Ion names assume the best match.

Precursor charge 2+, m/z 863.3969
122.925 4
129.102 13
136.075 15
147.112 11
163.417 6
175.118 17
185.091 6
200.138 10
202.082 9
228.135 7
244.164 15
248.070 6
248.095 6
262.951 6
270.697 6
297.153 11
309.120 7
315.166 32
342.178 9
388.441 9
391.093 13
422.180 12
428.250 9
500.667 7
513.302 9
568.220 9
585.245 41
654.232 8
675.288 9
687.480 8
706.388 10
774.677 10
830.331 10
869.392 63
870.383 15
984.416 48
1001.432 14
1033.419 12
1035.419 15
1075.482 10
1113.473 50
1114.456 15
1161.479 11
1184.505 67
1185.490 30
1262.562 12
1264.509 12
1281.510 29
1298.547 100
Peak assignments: {"175.118": "y1", "422.180": "y3", "585.245": "y4", "869.392": "y7", "984.416": "y8", "1113.473": "y9", "1184.505": "y10", "1298.547": "y11", "315.166": "b3", "428.250": "b4", "568.220": "y4-NH3", "1281.510": "y11-NH3", "297.153": "b3-H2O", "200.138": "NI-CO internal", "202.082": "SN internal", "228.135": "NI internal", "248.070": "SC(cam) internal", "342.178": "NIN internal", "136.075": "immonium Y"}
ID: ISNINAEDNGIYSC(cam)R
Certainty: secure, 99%
Molecular formula: C70H112N22O27S | Theoretical neutral mass: 1724.7788 Da | Mass error: +0.3 ppm | Share of listed intensity explained: 63% | Cleavages seen: 9 of 14 | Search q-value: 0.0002 | Source protein: receptor protein-tyrosine kinase (MEDL_8351, A0A8S3QDE0) | Residues: 70-84 | Measured neutral mass: 1724.779 Da

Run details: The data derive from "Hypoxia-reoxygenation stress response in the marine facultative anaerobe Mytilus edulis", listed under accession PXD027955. In terms of species, the sample is from Mytilus edulis. Recorded for this sample: material: digestive gland mitochondria; extract: phosphoprotein enrichment; treatment: hypoxia-reoxygenation (10 min anoxia, 15 min reoxygenation). Peptides were generated by digestion with trypsin. Spectra were acquired on Q Exactive.